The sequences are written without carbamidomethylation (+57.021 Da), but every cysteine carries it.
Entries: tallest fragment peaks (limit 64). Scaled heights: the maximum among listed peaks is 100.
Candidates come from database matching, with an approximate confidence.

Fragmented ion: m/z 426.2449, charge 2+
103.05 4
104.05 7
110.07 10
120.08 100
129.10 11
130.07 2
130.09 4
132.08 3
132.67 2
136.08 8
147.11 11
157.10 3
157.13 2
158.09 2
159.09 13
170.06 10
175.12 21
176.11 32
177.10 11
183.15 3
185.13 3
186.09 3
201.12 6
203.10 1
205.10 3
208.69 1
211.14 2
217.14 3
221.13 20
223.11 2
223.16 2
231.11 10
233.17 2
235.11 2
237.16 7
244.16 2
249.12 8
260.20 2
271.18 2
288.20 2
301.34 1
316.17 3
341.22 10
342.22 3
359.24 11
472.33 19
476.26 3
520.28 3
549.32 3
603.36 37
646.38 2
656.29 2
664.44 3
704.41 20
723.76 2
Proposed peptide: FTMLALR, probability 99%
Theoretical neutral mass: 850.4735 Da; Explained intensity: 58%; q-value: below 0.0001; Organism: Homo sapiens; Measured neutral mass: 850.475 Da; Order taken from the database: none
Peak identities:
imm F	120.08
y5	603.36
y1	175.12
y6	704.41
a2	221.13
y4	472.33
y3	359.24
b2-H2O	231.11
b2	249.12
imm M	104.05
internal LA	185.13
y3-NH3	342.22
internal MLA	316.17
internal LA-CO	157.13
y1-NH3	158.09
y2-NH3	271.18
y2	288.20

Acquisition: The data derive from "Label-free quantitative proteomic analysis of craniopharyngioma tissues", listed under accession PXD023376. The sample was sourced from Homo sapiens. The sample: material: tumor tissue; clinical group: adamantinomatous craniopharyngioma. Proteins were subjected to digestion with trypsin. Spectra from Q Exactive Plus, fragmentation method HCD.